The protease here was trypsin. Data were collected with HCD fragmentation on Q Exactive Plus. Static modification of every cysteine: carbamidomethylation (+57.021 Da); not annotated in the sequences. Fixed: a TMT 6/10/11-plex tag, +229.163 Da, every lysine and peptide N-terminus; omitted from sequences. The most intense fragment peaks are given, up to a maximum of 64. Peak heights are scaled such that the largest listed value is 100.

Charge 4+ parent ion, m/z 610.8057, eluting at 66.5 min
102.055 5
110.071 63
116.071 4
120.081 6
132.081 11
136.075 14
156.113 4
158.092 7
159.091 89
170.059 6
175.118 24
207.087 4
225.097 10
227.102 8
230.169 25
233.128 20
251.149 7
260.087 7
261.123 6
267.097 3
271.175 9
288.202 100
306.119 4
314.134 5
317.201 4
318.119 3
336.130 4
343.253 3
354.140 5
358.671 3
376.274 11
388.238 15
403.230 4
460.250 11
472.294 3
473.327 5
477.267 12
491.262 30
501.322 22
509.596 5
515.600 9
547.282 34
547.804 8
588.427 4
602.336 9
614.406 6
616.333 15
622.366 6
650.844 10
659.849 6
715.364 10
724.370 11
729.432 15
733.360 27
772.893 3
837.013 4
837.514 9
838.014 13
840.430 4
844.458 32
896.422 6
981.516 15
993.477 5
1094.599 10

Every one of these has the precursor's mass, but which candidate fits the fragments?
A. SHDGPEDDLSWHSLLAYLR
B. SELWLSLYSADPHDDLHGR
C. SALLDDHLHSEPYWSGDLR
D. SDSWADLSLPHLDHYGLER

Choice C, SALLDDHLHSEPYWSGDLR.

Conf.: 99%
Fragment matches: 175.118 y1, 288.202 y2, 403.230 y3, 460.250 y4, 547.282 y5, 733.360 y6, 896.422 y7, 993.477 y8, 317.201 b1, 388.238 b2, 501.322 b3, 614.406 b4, 729.432 b5, 844.458 b6, 981.516 b7, 491.262 b7^2, 1094.599 b8, 547.804 b8^2, 616.333 b9^2, 659.849 b10^2, 724.370 b11^2, 772.893 b12^2, 515.600 b12^3, 158.092 y1-NH3, 271.175 y2-NH3, 358.671 y6-NH3^2, 650.844 b10-H2O^2, 473.327 a3, 207.087 int(HS-H2O), 225.097 int(HS), 227.102 int(EP), 233.128 int(PY-CO), 251.149 int(HL), 260.087 int(SGD), 261.123 int(PY), 314.134 int(SEP), 336.130 int(HSE-H2O), 354.140 int(HSE), 102.055 imm. E, 110.071 imm. H, 136.075 imm. Y, 159.091 imm. W, 230.169 cleaved tag